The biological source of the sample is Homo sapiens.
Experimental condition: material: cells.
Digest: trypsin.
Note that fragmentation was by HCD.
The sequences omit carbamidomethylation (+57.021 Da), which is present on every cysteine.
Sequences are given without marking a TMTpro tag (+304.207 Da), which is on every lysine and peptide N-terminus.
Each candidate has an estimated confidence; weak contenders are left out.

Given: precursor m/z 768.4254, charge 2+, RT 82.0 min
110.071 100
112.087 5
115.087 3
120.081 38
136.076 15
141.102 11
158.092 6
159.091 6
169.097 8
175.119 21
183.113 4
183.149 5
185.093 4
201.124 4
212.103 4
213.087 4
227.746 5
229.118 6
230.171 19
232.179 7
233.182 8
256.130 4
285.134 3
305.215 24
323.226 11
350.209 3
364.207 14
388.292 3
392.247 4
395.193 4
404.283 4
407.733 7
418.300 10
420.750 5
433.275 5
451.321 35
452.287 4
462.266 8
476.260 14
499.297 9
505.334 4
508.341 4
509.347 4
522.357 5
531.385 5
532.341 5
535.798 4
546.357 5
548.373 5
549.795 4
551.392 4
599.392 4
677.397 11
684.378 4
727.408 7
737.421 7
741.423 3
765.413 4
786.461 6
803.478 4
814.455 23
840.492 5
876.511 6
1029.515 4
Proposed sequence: not identified
Precursor neutral mass: 1534.836 Da